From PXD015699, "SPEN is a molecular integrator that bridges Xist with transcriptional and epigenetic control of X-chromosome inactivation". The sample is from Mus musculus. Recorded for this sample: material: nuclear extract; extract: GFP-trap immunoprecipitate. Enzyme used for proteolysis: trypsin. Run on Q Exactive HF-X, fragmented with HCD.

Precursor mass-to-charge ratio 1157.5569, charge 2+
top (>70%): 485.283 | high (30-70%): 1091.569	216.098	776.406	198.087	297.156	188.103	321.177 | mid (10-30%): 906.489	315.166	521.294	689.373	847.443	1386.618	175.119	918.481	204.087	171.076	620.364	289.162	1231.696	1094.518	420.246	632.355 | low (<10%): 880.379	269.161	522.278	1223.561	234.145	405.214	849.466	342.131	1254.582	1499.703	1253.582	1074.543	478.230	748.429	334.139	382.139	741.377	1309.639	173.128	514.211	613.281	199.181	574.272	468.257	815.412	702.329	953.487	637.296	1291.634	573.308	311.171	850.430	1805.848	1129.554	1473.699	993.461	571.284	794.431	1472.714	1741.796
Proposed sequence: IISQMNQIYETINEDGNGFK, 90%
Modifications: none | Molecular formula: C100H156N26O35S | Calculated mass: 2313.0947 Da | Intensity explained: 17% | Backbone bonds with an ion: 8 of 19 | Protein: Shugoshin 2A (Sgo2a, Q7TSY8) | Precursor neutral mass: 2313.099 Da | Residues the ladder does not order: I1-M5, N6-Q7, N13-E14, D15-K20
Fragment annotation: 637.30 is y6 | 880.38 is y8 +NE | 993.46 is y9 +I | 1094.52 is y10 +T | 1223.56 is y11 +E | 1386.62 is y12 +Y | 1499.70 is y13 +I | 1741.80 is y15 +NQ | 573.31 is b5 | 815.41 is b7 +NQ | 1091.57 is b9 +IY | 1074.54 is b9-NH3 | 199.18 is a2